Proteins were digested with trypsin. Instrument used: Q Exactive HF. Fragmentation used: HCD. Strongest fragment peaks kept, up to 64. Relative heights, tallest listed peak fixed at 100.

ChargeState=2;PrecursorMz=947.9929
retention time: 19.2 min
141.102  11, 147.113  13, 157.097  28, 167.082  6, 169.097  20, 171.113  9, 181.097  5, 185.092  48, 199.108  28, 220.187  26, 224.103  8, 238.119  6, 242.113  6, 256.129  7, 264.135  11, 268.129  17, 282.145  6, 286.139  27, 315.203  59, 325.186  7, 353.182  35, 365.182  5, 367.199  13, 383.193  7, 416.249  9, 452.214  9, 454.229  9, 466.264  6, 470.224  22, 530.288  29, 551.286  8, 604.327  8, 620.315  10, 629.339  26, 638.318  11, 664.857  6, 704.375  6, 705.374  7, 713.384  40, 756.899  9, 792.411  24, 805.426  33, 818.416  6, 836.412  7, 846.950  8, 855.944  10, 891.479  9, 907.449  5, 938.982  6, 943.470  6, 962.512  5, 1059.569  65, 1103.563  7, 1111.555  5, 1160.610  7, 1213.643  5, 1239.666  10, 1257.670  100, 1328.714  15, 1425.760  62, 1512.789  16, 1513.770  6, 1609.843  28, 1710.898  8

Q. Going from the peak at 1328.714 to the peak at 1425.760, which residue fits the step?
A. Gap: 97.046 | Match: proline (P) | Residue mass: 97.053

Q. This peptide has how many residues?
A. 20 amino acid residues.

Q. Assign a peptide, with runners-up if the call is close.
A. SPTPSPAPTPAVSTSTTPAK - 99%

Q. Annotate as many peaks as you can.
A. y13 at 1257.670; y11 at 1059.569; y15 at 1425.760; y3 at 315.203; b2 at 185.092; y15^2+ at 713.384; internal-PSPA at 353.182; y17^2+ at 805.426; y11^2+ at 530.288; a2 at 157.097; y17 at 1609.843; internal-PT at 199.108; b3 at 286.139; y13^2+ at 629.339; y8 at 792.411; b5 at 470.224; internal-PA at 169.097; b3-H2O at 268.129; y16 at 1512.789; y14 at 1328.714; internal-PAPT at 367.199; y1 at 147.113; internal-PSP-H2O at 264.135; b7 at 638.318; internal-PA-CO at 141.102; y18^2+ at 855.944; y13-H2O at 1239.666; y9 at 891.479; b5-H2O at 452.214; internal-AV at 171.113; y16^2+ at 756.899; y4 at 416.249; y18 at 1710.898; internal-PTPSPA at 551.286; y18-H2O^2+ at 846.950; y6 at 604.327; y7 at 705.374; internal-SPA at 256.129; b12 at 1103.563; b4 at 383.193; b9 at 836.412; y12 at 1160.610; y15-H2O^2+ at 704.375; internal-SPA-H2O at 238.119; internal-PSP at 282.145; y14^2+ at 664.857; internal-PTPAV at 466.264; b2-H2O at 167.082; precursor-H2O^2+ at 938.982; b4-H2O at 365.182; y10 at 962.512; internal-PT-H2O at 181.097

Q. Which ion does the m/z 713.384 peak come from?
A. m/z 713.384 = y15^2+; the last 15 residues (PAPTPAVSTSTTPAK), charge 2+.